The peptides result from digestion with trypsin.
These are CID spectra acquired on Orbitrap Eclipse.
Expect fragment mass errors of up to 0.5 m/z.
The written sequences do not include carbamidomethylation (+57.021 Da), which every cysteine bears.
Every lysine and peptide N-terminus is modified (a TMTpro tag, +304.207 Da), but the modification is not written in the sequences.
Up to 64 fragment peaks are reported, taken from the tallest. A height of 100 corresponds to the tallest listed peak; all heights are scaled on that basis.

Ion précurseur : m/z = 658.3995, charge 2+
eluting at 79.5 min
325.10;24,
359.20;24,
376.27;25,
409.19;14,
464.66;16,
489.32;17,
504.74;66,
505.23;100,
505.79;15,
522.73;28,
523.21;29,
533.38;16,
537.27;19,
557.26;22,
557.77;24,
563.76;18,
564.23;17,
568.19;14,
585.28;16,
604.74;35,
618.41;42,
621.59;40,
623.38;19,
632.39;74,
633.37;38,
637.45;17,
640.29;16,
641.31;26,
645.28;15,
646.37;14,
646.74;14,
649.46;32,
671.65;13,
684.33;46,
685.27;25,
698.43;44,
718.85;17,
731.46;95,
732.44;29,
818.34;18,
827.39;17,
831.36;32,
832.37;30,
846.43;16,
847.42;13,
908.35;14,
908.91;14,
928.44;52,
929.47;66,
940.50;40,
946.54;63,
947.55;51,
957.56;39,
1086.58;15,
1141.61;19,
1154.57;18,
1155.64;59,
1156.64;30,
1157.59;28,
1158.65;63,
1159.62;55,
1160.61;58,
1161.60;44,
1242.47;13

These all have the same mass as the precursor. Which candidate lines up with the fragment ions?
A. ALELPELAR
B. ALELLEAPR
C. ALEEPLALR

Option A, ALELPELAR.

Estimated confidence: 0.99
Fragment ions: 359.20 is y3, 585.28 is y5, 698.43 is y6, 827.39 is y7, 940.50 is y8, 376.27 is b1, 489.32 is b2, 618.41 is b3, 731.46 is b4, 957.56 is b6, 1141.61 is b8, 649.46 is precursor-H2O++, 732.44 is b4 isotope